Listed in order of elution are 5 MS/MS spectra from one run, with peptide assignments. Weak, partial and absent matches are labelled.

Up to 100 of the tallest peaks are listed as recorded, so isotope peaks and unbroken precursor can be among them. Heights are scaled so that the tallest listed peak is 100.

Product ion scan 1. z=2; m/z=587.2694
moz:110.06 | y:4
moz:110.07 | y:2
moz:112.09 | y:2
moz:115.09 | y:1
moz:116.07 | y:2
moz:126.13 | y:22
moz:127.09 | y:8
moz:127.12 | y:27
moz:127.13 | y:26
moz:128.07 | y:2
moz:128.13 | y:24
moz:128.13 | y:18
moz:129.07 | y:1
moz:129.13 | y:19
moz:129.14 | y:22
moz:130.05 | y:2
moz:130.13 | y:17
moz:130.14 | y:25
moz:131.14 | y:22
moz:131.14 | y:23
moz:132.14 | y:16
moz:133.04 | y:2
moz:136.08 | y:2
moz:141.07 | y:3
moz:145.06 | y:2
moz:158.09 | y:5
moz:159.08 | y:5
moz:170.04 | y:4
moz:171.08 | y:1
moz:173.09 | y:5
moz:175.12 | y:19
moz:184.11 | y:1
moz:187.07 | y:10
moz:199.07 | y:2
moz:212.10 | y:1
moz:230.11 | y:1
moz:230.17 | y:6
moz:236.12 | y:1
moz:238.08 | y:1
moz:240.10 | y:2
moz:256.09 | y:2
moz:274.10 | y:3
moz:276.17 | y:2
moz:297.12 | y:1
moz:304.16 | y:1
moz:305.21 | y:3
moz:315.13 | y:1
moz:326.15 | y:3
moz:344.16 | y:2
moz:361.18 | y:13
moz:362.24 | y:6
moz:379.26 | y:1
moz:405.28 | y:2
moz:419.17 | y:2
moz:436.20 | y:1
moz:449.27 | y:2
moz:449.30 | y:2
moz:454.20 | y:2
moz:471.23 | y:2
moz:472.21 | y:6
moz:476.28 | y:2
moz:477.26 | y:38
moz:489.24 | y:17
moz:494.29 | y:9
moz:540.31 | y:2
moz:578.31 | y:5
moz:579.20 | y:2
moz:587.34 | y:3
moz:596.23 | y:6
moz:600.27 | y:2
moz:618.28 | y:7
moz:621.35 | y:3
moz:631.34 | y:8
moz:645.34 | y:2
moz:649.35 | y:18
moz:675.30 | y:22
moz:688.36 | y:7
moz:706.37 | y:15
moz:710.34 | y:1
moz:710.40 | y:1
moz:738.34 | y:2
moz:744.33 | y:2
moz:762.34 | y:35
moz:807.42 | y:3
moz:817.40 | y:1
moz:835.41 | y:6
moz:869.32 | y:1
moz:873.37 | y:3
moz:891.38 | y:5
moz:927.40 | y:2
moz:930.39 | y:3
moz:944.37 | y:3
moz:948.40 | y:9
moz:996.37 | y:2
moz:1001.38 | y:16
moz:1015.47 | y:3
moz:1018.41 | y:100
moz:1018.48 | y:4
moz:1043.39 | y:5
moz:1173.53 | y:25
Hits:
1. [+304.2071]-GSEC[+57.0215]C[+57.0215]TR (0.85)
Modified residues: a TMTpro tag on the N-terminus, carbamidomethylation on C4 and carbamidomethylation on C5; Elemental formula: C38[13C]7H77N13[15N]2O17S2; Calculated mass: 1172.5239 Da; Error: +0.3 ppm; Taxon: Mus musculus; Residues the ladder does not order: none
Fragment assignments: 127.12 tag reporter | 127.13 tag reporter | 1173.53 parent | 130.14 tag reporter | 128.13 tag reporter | 131.14 tag reporter | 126.13 tag reporter | 131.14 tag reporter | 129.14 tag reporter | 175.12 y1 | 129.13 tag reporter | 128.13 tag reporter | 130.13 tag reporter | 132.14 tag reporter | 362.24 b1 | 596.23 y4 | 158.09 y1-NH3 | 578.31 b3 | 305.21 tag ion | 112.09 immonium R-NH3 | 133.04 immonium C(cam) | 738.34 b4 | 276.17 y2 | 579.20 y4-NH3 | 419.17 y3-NH3 | 449.27 b2 | 436.20 y3 | 710.34 a4

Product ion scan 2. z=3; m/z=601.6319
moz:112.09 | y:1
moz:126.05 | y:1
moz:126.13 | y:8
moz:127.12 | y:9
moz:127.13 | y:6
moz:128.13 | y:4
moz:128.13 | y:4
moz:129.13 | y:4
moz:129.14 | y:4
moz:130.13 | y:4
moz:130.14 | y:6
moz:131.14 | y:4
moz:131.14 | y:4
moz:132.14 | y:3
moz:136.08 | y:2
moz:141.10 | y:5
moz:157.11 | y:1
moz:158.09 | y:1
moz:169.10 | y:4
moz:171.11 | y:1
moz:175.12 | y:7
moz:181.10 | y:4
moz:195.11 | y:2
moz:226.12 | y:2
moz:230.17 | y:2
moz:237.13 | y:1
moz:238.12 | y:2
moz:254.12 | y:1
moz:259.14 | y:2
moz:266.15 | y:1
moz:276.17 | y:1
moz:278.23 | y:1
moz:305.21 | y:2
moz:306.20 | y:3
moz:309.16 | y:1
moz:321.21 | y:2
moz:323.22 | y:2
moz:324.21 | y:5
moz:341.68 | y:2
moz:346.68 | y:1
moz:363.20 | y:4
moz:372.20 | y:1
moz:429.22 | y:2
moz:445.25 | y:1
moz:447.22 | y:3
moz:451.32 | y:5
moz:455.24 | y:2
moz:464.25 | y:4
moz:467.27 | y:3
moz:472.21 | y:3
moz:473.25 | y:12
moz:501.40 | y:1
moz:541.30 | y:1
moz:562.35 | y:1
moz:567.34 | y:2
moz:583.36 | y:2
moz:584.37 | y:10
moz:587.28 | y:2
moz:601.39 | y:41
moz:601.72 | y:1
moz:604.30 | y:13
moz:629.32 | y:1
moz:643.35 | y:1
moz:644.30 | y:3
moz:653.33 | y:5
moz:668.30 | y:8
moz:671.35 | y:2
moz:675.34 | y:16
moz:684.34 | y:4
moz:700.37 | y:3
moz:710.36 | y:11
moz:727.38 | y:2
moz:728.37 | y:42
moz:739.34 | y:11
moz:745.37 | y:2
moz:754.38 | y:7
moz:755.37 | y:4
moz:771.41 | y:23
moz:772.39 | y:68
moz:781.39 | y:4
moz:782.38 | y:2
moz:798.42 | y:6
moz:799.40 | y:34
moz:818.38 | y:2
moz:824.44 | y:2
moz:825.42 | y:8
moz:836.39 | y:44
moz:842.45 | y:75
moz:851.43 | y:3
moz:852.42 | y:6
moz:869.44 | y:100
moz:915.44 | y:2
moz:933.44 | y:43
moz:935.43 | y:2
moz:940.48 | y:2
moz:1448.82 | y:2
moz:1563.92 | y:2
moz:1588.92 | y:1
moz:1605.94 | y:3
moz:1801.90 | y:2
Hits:
1. RNTTPTGAAPPAGM[+15.9949]TSTR (0.99)
Modified residues: oxidation on M14; Elemental formula: C72H123N25O27S; Calculated mass: 1801.8741 Da; Error: -0.1 ppm; Taxon: Mus musculus; Residues the ladder does not order: R1-T3, P5-T6, G13-M14
Fragment assignments: 869.44 y9-CH4SO | 772.39 y8-CH4SO | 836.39 y8 | 933.44 y9 | 728.37 b7 | 799.40 b8 | 771.41 a8 | 675.34 y7-CH4SO | 604.30 y6-CH4SO | 473.25 b4 | 710.36 b7-H2O | 739.34 y7 | 127.12 tag reporter | 126.13 tag reporter | 668.30 y6 | 175.12 y1 | 130.14 tag reporter | 127.13 tag reporter | 653.33 b6-H2O | 128.13 tag reporter | 781.39 b8-H2O | 130.13 tag reporter | 129.13 tag reporter | 363.20 y3 | 128.13 tag reporter | 131.14 tag reporter | 129.14 tag reporter | 131.14 tag reporter | 464.25 y4 | 132.14 tag reporter | 700.37 a7 | 447.22 y4-NH3 | 915.44 y9-H2O | 818.38 y8-H2O | 259.14 y2-NH3 | 671.35 b6 | 455.24 b4-H2O | 782.38 b8-NH3 | 940.48 y10-CH4SO | 226.12 int PAG | 643.35 a6 | 266.15 int APP | 157.11 y1-H2O | 254.12 b2-NH3 | 372.20 b3 | 276.17 y2 | 237.13 b4²⁺ | 445.25 a4 | 158.09 y1-NH3 | 112.09 immonium R-NH3

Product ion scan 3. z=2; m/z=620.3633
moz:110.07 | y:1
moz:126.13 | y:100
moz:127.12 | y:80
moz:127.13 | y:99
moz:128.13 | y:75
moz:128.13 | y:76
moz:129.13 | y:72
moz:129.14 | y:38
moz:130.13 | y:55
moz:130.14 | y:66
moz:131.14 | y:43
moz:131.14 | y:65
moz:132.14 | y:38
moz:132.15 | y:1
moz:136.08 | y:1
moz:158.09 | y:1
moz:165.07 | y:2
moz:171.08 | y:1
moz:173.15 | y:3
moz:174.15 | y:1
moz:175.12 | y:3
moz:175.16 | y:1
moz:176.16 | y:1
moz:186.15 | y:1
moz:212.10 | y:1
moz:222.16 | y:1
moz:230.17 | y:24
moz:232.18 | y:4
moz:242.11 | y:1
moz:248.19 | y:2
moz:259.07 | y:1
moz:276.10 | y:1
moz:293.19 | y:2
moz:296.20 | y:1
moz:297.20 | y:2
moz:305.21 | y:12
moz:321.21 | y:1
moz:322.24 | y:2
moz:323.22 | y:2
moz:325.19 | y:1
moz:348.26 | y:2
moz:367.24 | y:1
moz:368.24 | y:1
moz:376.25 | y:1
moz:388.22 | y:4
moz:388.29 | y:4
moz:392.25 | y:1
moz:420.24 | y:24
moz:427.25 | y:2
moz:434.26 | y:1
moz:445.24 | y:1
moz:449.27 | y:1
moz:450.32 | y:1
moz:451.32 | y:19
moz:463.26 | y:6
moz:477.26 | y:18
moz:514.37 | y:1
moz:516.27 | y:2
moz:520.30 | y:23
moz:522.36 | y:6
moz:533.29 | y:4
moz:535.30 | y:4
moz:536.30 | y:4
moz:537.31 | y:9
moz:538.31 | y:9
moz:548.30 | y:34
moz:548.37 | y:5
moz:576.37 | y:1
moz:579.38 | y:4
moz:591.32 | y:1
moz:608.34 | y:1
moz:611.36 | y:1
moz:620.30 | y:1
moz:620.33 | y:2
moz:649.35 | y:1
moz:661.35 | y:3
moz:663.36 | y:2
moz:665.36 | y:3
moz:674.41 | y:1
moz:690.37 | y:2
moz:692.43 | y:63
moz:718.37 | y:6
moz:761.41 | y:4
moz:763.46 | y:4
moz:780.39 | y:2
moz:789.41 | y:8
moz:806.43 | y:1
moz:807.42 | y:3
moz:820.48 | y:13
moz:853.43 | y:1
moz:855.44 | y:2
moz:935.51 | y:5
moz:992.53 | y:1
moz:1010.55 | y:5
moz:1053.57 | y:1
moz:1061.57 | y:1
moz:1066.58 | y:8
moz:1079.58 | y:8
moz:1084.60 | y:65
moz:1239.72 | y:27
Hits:
1. [+304.2071]-DGAP[+15.9949]GAK[+304.2071] (0.90)
Modified residues: a TMTpro tag on the N-terminus, oxidation on P4 and a TMTpro tag on K7; Elemental formula: C41[13C]14H92N10[15N]4O17; Calculated mass: 1238.7116 Da; Error: +0.4 ppm; Residues the ladder does not order: none
Fragment assignments: 126.13 tag reporter | 127.13 tag reporter | 127.12 tag reporter | 128.13 tag reporter | 128.13 tag reporter | 129.13 tag reporter | 130.14 tag reporter | 131.14 tag reporter | 692.43 y4 | 130.13 tag reporter | 131.14 tag reporter | 132.14 tag reporter | 129.14 tag reporter | 548.30 b3 | 1239.72 parent | 420.24 b1 | 520.30 a3 | 451.32 y1 | 477.26 b2 | 820.48 y6 | 305.21 tag ion | 789.41 b6 | 718.37 b5 | 522.36 y2 | 761.41 a6 | 763.46 y5 | 579.38 y3 | 661.35 b4 | 690.37 a5 | 242.11 int GAP[+15.9949] | 674.41 y4-H2O | 171.08 int P[+15.9949]G | 449.27 a2 | 132.15 tag reporter | 392.25 a1 | 611.36 parent-H2O²⁺

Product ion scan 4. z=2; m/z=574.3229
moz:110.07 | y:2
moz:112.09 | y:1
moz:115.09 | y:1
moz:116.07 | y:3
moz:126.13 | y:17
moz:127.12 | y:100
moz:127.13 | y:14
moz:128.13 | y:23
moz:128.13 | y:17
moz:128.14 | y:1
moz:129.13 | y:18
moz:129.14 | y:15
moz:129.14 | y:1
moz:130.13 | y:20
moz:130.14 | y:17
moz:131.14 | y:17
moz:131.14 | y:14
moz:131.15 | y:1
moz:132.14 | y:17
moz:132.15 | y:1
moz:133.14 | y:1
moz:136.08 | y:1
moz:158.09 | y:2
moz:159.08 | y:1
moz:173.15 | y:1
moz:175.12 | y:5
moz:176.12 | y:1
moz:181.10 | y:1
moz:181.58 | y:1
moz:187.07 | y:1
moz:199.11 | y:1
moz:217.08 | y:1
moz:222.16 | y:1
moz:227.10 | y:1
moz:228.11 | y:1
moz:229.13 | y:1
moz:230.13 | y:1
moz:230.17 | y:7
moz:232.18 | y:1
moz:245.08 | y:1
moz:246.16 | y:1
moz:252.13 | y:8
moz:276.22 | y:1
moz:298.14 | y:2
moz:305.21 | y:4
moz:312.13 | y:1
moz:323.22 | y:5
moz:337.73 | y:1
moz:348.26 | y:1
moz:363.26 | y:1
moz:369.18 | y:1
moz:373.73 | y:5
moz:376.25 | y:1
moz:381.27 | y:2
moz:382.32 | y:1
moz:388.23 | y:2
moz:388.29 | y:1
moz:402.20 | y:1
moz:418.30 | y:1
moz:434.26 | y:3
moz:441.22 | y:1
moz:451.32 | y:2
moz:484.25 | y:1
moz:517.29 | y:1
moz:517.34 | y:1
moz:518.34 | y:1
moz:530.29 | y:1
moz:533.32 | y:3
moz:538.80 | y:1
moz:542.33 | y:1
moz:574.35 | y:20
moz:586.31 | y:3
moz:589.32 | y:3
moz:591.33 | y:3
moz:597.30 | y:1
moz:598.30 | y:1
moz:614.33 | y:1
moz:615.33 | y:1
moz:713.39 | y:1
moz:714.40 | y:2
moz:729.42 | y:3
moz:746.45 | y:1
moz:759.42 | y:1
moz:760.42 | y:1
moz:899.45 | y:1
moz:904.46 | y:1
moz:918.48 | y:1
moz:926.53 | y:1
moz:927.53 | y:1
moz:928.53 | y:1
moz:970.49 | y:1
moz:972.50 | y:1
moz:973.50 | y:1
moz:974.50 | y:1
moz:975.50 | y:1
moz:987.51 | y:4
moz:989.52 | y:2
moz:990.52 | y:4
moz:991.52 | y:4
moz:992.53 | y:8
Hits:
1. [+304.2071]-EVPEAAAR as its M+1 isotope (0.70)
Fragment assignments: 127.12 tag reporter | 128.13 tag reporter | 130.13 tag reporter | 129.13 tag reporter | 128.13 tag reporter | 131.14 tag reporter | 130.14 tag reporter | 126.13 tag reporter | 132.14 tag reporter | 129.14 tag reporter | 131.14 tag reporter | 127.13 tag reporter | 175.12 y1 | 305.21 tag ion | 434.26 b1 | 533.32 b2 | 388.23 y4 | 714.40 y7+i | 158.09 y1-NH3 | 760.42 b4+i | 112.09 immonium R-NH3 | 615.33 y6+i | 614.33 y6 | 598.30 y6-NH3+i | 132.15 tag reporter | 133.14 tag reporter | 128.14 tag reporter | 759.42 b4 | 176.12 y1+i | 713.39 y7 | 597.30 y6-NH3 | 246.16 y2 | 129.14 tag reporter | 229.13 y2-NH3 | 131.15 tag reporter

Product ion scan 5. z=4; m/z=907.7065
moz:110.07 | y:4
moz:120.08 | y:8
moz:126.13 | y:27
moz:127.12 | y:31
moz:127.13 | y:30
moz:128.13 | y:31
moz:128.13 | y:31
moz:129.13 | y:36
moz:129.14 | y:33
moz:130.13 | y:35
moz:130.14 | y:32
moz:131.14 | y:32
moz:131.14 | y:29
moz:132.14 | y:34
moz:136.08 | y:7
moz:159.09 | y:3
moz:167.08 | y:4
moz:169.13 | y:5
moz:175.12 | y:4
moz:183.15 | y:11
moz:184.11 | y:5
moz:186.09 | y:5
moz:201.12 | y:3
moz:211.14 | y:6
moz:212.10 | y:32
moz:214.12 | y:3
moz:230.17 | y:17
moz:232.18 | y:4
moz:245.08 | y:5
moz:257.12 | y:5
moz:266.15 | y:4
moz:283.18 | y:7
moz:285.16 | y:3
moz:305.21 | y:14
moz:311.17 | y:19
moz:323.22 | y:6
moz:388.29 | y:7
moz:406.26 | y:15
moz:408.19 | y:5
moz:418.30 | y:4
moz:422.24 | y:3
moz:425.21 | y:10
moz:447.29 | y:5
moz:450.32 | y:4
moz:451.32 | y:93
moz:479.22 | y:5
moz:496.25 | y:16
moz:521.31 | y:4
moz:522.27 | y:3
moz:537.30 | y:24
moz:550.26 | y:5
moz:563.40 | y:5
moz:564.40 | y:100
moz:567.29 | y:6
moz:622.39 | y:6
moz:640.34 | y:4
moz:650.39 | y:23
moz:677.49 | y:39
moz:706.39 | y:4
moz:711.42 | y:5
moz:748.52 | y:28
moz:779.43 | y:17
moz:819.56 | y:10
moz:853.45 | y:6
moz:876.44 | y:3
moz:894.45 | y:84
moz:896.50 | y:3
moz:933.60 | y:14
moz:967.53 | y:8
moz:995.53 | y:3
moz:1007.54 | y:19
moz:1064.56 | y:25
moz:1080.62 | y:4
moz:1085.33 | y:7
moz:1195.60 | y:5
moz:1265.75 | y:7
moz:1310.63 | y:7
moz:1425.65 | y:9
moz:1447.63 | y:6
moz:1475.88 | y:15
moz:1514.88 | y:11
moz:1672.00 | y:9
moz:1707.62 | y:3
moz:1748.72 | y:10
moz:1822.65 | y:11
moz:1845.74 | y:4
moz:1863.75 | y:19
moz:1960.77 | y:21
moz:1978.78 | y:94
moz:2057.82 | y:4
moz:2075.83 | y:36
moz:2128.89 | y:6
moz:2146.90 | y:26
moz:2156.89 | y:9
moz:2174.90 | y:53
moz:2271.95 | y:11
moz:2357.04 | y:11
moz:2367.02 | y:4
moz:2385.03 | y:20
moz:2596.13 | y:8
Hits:
1. [+304.2071]-TMLEDLGMDDEGDDDPVPLPNVNAAILK[+304.2071], carrying a sodium ion in place of a proton (+21.982 Da) at an undetermined site (0.90)
Taxon: Mus musculus
Fragment assignments: 564.40 y2 | 1978.78 b15 | 451.32 y1 | 894.45 b5 | 2174.90 b17 | 677.49 y3 | 2075.83 b16 | 129.13 tag reporter | 130.13 tag reporter | 132.14 tag reporter | 129.14 tag reporter | 212.10 int PN | 130.14 tag reporter | 131.14 tag reporter | 127.12 tag reporter | 128.13 tag reporter | 128.13 tag reporter | 127.13 tag reporter | 131.14 tag reporter | 748.52 y4 | 126.13 tag reporter | 2146.90 a17 | 1064.56 b7 | 537.30 b2 | 650.39 b3 | 1960.77 b15-H2O | 2385.03 b19 | 311.17 int PNV | 1863.75 b14 | 1007.54 b6 | 779.43 b4 | 496.25 int PNVNA | 406.26 b1 | 933.60 y6 | 305.21 tag ion | 2271.95 b18 | 183.15 int PL-CO | 2357.04 a19 | 425.21 int PNVN | 819.56 y5 | 1748.72 b13 | 1425.65 b10 | 2156.89 b17-H2O | 2596.13 b21 | 1310.63 b9 | 211.14 int PL | 622.39 y9²⁺ | 567.29 int PNVNAA | 1195.60 b8 | 245.08 int ED | 184.11 int PN-CO | 186.09 int NA | 257.12 int NAA | 2057.82 b16-H2O | 521.31 int PLPNV | 2367.02 b19-H2O | 1845.74 b14-H2O | 285.16 int VNA | 876.44 b5-H2O | 422.24 int PLPN | 214.12 int NV

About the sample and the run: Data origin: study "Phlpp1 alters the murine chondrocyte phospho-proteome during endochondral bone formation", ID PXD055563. The analysed material came from Mus musculus. Sample conditions: material: chondrocytes; extract: total protein (unenriched); fraction: 11. Digestion of the proteins employed trypsin. Mass spectrometer: Orbitrap Fusion Lumos.